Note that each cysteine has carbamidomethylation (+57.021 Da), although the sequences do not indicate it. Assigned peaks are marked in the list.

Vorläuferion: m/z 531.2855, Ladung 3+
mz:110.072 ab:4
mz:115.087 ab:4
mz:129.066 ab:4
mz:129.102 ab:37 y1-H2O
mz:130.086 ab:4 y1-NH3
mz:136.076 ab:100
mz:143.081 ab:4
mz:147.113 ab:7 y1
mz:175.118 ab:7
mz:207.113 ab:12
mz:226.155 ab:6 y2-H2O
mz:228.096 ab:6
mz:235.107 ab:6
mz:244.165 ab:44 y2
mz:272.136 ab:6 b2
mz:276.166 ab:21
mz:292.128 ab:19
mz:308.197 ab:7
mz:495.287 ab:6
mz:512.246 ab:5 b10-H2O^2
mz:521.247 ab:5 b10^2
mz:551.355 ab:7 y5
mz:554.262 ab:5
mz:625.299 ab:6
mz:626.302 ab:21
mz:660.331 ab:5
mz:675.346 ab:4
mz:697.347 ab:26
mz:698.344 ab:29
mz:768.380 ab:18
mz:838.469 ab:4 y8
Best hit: DRPAGEKDATPPIPK - probable, 90%
Mods: none; Formula: C69H114N20O23; Monoisotopic mass: 1590.8366 Da; Matched intensity: 28%; Bond coverage: 5 of 14; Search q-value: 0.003; Taxon: Caulobacter vibrioides; Stretches of unproven order: D1-R2, P3-K7, D8-T10, P11-I13

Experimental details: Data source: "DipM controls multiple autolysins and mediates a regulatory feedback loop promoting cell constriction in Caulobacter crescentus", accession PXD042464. Material from Caulobacter vibrioides was analysed. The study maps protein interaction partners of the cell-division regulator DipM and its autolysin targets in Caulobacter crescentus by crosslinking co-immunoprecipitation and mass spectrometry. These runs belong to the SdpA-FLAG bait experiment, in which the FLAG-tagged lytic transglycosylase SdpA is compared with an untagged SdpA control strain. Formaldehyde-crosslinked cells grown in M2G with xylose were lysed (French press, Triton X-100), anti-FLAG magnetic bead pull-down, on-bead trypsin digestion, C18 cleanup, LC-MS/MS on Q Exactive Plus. The sample: strain: NA1000 derivative; material: cells; extract: anti-FLAG co-immunoprecipitation after formaldehyde crosslinking. Protease for the digest: trypsin. MS instrument: Q Exactive Plus | fragmentation: HCD.